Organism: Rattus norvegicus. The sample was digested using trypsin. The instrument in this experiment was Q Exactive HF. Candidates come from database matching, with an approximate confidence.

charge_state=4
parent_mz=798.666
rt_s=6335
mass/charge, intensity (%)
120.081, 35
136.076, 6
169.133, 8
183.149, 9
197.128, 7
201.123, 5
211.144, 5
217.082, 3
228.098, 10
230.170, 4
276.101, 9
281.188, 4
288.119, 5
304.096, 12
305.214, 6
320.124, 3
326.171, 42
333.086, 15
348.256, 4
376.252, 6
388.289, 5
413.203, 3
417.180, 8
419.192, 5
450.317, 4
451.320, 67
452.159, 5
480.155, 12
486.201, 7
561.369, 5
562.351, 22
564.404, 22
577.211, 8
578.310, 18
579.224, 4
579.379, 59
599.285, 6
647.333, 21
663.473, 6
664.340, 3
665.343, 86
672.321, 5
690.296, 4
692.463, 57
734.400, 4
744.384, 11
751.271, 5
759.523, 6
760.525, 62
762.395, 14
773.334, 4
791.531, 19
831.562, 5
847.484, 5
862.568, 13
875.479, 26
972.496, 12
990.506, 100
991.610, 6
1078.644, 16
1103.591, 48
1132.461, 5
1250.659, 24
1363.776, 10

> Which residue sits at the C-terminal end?
That is lysine (K).

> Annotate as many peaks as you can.
y(1) +K(tmtpro) at 451.320, y(2) +Q at 579.379, y(3) +I at 692.463, y(4) +V at 791.531, y(5) +A at 862.568, y(6) +E at 991.610, y(7) +S at 1078.644, y(10) +GDI at 1363.776, b(1) +(tmtpro)-A at 376.252, b(3) +SD at 578.310, b(4) +S at 665.343, b(5) +P at 762.395, b(6) +I at 875.479, b(7) +D at 990.506, b(8) +L at 1103.591, b(9) +F at 1250.659, y(2)-H2O at 561.369, y(2)-NH3 at 562.351, b(4)-H2O at 647.333, b(5)-H2O at 744.384, b(7)-H2O at 972.496, a(1) at 348.256, a(5) at 734.400, a(6) at 847.484, internal-PI-CO at 183.149, internal-IS at 201.123, internal-PI at 211.144, internal-SE at 217.082, internal-SEA at 288.119, internal-GDF at 320.124, internal-PID at 326.171, internal-C(cam)GD at 333.086, internal-DSPI at 413.203, internal-GDFV at 419.192, internal-FC(cam)GD at 480.155, F immonium at 120.081, cleaved tag at 305.214

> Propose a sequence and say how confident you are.
(tmtpro)-ASDSPIDLFC(cam)GDFVGDISEAVIQK(tmtpro) (99%)